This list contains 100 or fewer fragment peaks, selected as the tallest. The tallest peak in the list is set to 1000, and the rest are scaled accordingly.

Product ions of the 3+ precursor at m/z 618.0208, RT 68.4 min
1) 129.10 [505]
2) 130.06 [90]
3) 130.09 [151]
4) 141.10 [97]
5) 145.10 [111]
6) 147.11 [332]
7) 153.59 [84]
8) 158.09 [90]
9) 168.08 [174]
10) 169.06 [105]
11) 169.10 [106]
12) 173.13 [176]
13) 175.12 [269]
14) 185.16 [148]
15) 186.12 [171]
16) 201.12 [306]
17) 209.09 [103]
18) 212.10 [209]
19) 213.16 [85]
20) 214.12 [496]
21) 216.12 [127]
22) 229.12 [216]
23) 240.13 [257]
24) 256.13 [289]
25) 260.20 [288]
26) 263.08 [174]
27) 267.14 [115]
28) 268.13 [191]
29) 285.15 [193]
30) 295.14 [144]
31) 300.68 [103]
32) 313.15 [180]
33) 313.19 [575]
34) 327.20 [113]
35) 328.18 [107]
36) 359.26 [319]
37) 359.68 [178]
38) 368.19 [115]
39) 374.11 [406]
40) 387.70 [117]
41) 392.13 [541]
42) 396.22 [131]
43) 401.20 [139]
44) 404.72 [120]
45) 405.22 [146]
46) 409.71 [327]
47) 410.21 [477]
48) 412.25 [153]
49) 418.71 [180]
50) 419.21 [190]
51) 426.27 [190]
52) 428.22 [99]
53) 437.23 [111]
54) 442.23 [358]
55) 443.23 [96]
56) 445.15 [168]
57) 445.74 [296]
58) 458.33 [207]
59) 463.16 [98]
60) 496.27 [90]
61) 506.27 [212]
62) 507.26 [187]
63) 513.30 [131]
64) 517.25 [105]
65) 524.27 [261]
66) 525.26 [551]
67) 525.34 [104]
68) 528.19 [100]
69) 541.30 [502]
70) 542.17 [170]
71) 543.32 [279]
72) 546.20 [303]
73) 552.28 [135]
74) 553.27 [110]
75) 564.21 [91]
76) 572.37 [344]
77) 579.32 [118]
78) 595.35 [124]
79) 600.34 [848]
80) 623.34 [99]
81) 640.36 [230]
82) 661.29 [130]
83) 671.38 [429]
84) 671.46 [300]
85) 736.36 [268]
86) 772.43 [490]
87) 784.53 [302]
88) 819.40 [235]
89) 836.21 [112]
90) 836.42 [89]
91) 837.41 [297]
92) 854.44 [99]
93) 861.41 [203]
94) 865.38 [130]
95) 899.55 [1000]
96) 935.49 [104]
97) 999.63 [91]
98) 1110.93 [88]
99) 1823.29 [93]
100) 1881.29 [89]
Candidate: QGVKEPNTVDIVNVVLK
Chance of being right: 99%
Monoisotopic mass: 1851.0466 Da | Matched intensity: 38% | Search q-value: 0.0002 | Organism: Nitrospira moscoviensis
Peaks accounted for:
899.55	y8
313.19	int(VNV)
525.26	b5-NH3
129.10	y1-H2O
442.23	int(DIVN)
572.37	y5
147.11	y1
359.26	y3
784.53	y7
837.41	b8-NH3
260.20	y2
736.36	b7-NH3
524.27	b5-H2O
458.33	y4
285.15	b3
268.13	b3-NH3
426.27	int(IVNV)
419.21	b8-NH3^2+
313.15	int(PNT)
418.71	b8-H2O^2+
168.08	b2-H2O
412.25	int(VNVV)
130.09	y1-NH3
295.14	int(PNT-H2O)
396.22	b4-NH3
267.14	b3-H2O
368.19	b7-H2O^2+
327.20	int(IVN)
169.06	b2-NH3
935.49	b9-H2O
854.44	b8
158.09	a2
836.42	b8-H2O

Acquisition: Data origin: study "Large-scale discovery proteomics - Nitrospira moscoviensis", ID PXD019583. The sample was prepared from Nitrospira moscoviensis. Conditions of this sample: run type: fraction series; strain: M-1; genome: NZ_CP011801.1; material: cells; medium: NOB mineral salts medium with nitrite; setting: membrane bioreactor, steady state; extract: soluble protein fraction, high pH reversed-phase fractionated; fraction: high pH fraction 5. The proteins had been digested by trypsin. The measurements were made on Q Exactive.